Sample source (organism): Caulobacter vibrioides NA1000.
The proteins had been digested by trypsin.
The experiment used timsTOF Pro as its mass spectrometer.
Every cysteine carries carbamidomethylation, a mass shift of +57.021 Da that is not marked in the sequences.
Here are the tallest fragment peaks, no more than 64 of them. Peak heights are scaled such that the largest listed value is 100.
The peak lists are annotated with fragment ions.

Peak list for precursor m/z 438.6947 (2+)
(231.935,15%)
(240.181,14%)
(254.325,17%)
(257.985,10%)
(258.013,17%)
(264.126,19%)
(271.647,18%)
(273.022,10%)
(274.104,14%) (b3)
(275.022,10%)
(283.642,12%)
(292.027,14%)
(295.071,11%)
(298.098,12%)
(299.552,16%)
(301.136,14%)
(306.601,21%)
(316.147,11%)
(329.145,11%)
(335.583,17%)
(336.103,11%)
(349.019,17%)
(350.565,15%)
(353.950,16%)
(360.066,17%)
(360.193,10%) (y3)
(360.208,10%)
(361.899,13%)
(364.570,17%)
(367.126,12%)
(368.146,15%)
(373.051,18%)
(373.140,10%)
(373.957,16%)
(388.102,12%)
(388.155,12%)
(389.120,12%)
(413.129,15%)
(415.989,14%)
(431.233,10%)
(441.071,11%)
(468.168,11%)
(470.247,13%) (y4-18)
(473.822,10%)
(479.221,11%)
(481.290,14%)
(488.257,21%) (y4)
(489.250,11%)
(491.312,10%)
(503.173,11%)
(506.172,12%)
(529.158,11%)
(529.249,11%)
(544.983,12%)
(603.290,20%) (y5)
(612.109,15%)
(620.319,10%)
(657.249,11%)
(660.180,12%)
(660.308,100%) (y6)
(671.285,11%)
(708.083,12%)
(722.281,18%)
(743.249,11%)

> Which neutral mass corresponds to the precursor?
Mass (neutral) 875.375 Da, computed as (m/z − 1.00728) × 2.

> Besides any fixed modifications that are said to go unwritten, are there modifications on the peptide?
Negative.

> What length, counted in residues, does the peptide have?
8 residues long.

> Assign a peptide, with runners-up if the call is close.
DTGDQANR
How sure: 0.99